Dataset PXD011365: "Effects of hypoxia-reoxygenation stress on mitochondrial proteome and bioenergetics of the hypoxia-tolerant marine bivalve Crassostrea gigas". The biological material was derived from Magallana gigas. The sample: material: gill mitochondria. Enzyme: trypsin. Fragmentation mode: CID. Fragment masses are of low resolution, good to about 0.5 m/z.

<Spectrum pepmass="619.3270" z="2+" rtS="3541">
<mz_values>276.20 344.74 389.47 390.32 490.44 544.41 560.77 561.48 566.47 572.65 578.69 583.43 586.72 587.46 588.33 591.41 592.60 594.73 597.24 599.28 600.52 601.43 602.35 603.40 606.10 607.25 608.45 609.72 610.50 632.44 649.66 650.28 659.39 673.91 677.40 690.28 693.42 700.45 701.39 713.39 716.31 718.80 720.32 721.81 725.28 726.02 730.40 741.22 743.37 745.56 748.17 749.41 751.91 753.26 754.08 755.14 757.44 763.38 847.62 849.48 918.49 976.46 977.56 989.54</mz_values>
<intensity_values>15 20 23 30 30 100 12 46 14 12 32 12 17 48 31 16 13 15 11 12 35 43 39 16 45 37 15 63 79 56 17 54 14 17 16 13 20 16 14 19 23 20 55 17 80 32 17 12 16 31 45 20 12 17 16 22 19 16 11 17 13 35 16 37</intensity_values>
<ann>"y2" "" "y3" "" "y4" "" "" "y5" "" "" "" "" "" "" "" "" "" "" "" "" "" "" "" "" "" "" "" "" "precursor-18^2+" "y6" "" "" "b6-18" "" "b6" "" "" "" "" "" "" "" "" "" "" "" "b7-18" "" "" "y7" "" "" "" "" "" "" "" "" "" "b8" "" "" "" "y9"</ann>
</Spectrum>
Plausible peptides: {"TFDEIAATITR": "99%"}
Calculated monoisotopic mass: 1236.6350 Da
Mass error: +3.6 ppm
Intensity explained: 22%
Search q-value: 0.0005